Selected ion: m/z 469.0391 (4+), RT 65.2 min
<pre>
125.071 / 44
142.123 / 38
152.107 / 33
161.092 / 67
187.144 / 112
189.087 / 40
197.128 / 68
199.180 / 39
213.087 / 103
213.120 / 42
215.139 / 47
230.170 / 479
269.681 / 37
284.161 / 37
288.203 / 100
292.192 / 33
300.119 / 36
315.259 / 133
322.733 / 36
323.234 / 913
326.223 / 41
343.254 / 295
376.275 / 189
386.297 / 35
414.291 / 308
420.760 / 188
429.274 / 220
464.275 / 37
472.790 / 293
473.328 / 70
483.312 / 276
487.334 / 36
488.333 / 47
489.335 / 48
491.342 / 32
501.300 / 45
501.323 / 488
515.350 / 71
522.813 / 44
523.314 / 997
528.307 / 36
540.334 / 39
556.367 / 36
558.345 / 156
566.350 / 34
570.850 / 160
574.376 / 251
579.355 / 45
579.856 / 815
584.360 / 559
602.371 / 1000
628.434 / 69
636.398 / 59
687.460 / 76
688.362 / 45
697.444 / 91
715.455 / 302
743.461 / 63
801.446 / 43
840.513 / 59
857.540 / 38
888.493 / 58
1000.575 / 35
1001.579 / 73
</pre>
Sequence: (tmt)-IASTILTSPDLRK(tmt), probability 0.99
Chemical formula: C78[13C]8H151N19[15N]2O24 | Matched intensity: 87% | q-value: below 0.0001
Interpreted peaks:
<pre>
125.071 / 44 ?
142.123 / 38 ?
152.107 / 33 ?
161.092 / 67 int. ST-CO
187.144 / 112 int. TI-CO
189.087 / 40 int. ST
197.128 / 68 int. TI-H2O
199.180 / 39 ?
213.087 / 103 int. PD
213.120 / 42 ?
215.139 / 47 int. TI
230.170 / 479 whole tag
269.681 / 37 ?
284.161 / 37 ?
288.203 / 100 ?
292.192 / 33 ?
300.119 / 36 int. SPD
315.259 / 133 a_1
322.733 / 36 ?
323.234 / 913 y_3++
326.223 / 41 ?
343.254 / 295 b_1
376.275 / 189 y_1
386.297 / 35 a_2
414.291 / 308 b_2
420.760 / 188 y_5-NH3++
429.274 / 220 y_5++
464.275 / 37 y_6-NH3++
472.790 / 293 y_6++
473.328 / 70 a_3
483.312 / 276 b_3-H2O
487.334 / 36 ?
488.333 / 47 ?
489.335 / 48 ?
491.342 / 32 ?
501.300 / 45 ?
501.323 / 488 b_3
515.350 / 71 y_2-NH3
522.813 / 44 ?
523.314 / 997 y_7++
528.307 / 36 ?
540.334 / 39 ?
556.367 / 36 ?
558.345 / 156 ?
566.350 / 34 ?
570.850 / 160 y_8-H2O++
574.376 / 251 a_4
579.355 / 45 ?
579.856 / 815 y_8++
584.360 / 559 b_4-H2O
602.371 / 1000 b_4
628.434 / 69 y_3-NH3
636.398 / 59 y_9++
687.460 / 76 a_5
688.362 / 45 ?
697.444 / 91 b_5-H2O
715.455 / 302 b_5
743.461 / 63 y_4-NH3
801.446 / 43 ?
840.513 / 59 y_5-NH3
857.540 / 38 y_5
888.493 / 58 ?
1000.575 / 35 ?
1001.579 / 73 ?
</pre>

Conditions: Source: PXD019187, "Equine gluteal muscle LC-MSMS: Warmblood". The biological source of the sample is Equus caballus. Conditions of this sample: strain: Warmblood; material: gluteus medius muscle; mixed groups: myofibrillar myopathy and control horses in one TMT10 set; extract: RIPA buffer protein extract, tryptic peptides. Protein digestion was performed with trypsin. Acquisition instrument: Q Exactive HF.